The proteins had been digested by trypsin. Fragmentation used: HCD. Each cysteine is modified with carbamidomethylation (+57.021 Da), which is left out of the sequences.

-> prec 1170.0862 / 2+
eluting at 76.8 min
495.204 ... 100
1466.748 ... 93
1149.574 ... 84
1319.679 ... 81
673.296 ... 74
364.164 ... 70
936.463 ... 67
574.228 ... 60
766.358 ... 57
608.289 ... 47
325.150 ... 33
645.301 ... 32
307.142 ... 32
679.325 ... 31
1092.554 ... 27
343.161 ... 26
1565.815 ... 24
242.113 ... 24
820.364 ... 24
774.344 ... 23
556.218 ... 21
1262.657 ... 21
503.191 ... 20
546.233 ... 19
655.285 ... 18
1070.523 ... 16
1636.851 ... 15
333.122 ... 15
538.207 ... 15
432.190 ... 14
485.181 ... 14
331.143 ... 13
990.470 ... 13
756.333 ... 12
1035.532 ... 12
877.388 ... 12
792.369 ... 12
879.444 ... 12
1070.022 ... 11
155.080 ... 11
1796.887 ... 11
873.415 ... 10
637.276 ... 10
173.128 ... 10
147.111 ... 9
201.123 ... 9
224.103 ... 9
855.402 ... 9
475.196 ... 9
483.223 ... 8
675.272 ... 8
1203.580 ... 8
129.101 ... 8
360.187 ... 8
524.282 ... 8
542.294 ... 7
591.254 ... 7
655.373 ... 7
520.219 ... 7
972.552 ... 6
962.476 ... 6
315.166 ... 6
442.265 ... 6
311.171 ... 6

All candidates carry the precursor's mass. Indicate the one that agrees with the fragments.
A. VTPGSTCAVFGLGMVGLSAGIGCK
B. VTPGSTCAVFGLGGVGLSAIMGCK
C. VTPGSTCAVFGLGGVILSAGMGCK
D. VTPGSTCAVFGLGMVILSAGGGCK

Choose B, VTPGSTCAVFGLGGVGLSAIMGCK. Ion types: b and y; matched: 15 for A, 22 for B, 18 for C and 15 for D.

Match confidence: 99%
Peak labels: 129.101 (y(1)-H2O), 147.111 (y(1)), 155.080 (internal-PG), 173.128 (a(2)), 201.123 (b(2)), 224.103 (internal-PGS-H2O), 242.113 (internal-PGS), 307.142 (y(2)), 331.143 (internal-CAV), 333.122 (internal-TCA), 343.161 (internal-TPGS), 364.164 (y(3)), 432.190 (internal-TCAV), 495.204 (y(4)), 503.191 (internal-PGSTC), 574.228 (internal-PGSTCA), 608.289 (y(5)), 679.325 (y(6)), 756.333 (b(8)-H2O), 766.358 (y(7)), 774.344 (b(8)), 855.402 (b(9)-H2O), 873.415 (b(9)), 879.444 (y(8)), 936.463 (y(9)), 1035.532 (y(10)), 1070.022 (y(22)^2+), 1070.523 (y(22)^2+ M+1), 1092.554 (y(11)), 1149.574 (y(12)), 1262.657 (y(13)), 1319.679 (y(14)), 1466.748 (y(15)), 1565.815 (y(16)), 1636.851 (y(17)), 1796.887 (y(18))